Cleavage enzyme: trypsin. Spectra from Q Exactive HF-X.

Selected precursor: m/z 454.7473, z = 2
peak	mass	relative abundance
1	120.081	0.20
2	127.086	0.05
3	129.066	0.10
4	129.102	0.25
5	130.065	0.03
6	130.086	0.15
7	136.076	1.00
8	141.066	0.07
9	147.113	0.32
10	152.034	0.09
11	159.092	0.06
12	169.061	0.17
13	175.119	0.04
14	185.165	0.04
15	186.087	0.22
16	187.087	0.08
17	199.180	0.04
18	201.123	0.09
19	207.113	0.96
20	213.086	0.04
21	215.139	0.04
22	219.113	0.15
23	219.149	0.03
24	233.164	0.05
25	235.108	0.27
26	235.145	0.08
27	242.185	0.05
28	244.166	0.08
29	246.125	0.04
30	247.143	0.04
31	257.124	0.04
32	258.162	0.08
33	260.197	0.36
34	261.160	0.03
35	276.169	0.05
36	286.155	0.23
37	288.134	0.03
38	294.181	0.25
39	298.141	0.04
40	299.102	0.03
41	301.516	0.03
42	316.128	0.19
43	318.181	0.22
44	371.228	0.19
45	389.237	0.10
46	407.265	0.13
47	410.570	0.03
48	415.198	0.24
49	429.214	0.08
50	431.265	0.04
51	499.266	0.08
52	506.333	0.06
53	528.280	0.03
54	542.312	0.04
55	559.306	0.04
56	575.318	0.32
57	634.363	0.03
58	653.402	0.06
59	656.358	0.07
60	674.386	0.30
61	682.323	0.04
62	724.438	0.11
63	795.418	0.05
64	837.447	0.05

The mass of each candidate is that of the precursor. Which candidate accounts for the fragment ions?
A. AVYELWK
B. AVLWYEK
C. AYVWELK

C

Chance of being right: 99%
Annotation:
- 129.102: y1-H2O+
- 130.086: y1-NH3+
- 136.076: imm. Y
- 147.113: y1+
- 159.092: imm. W
- 207.113: a2+
- 235.108: b2+
- 242.185: y2-H2O+
- 258.162: internal VW-CO
- 260.197: y2+
- 286.155: internal VW
- 288.134: internal WE-CO
- 316.128: internal WE
- 371.228: y3-H2O+
- 389.237: y3+
- 415.198: internal VWE
- 429.214: internal WEL
- 528.280: internal VWEL
- 575.318: y4+
- 674.386: y5+
- 837.447: y6+